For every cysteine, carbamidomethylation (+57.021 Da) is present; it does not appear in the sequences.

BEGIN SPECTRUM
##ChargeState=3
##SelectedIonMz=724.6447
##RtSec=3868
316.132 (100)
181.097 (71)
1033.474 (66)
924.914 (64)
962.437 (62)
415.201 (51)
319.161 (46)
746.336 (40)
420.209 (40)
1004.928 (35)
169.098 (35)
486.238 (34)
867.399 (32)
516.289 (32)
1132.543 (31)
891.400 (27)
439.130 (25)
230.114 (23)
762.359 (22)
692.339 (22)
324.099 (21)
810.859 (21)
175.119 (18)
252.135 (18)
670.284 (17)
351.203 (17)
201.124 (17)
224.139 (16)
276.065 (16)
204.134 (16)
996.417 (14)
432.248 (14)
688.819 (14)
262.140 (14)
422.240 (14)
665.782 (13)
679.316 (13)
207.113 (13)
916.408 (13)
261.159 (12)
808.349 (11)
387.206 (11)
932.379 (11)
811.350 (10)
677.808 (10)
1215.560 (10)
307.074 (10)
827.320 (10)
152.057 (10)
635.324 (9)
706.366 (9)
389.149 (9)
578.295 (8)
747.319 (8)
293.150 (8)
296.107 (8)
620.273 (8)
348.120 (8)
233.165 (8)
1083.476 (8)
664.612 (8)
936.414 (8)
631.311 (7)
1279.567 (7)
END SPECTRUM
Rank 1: YCDLEHRDFQECVTGDK, 99%
Mods: only the fixed ones
Chemical formula: C90H134N26O33S2
Error: +3.4 ppm
Explained intensity: 34%
Bonds covered: 14 of 16
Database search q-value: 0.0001
Protein match: NADH dehydrogenase [ubiquinone] iron-sulfur protein 5 (nduf-5, Q9N3D9)
Residues: 59-75
Species: Caenorhabditis elegans
Measured neutral mass: 2170.912 Da
Order not fixed by the main ion series: R7-D8, D16-K17
Ion assignments:
mz,ion
262.140,y2
296.107,a2
319.161,y3
324.099,b2
389.149,int. CDL
420.209,y4
439.130,b3
670.284,y16^3
677.808,y11^2
679.316,y6
746.336,y12^2
747.319,b11^2
808.349,y7
810.859,y13^2
827.320,b12^2
867.399,y14^2
916.408,y15-NH3^2
924.914,y15^2
936.414,y8
996.417,y16-NH3^2
1004.928,y16^2
1083.476,y9

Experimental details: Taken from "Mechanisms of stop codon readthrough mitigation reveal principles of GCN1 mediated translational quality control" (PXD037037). Species in the dataset: Caenorhabditis elegans and Homo sapiens. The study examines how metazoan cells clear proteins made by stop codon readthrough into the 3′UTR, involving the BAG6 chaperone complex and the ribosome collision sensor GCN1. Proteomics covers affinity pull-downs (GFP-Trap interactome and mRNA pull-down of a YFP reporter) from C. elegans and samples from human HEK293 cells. The proteins were cleaved with trypsin. Instrument and fragmentation method: Q Exactive HF, HCD.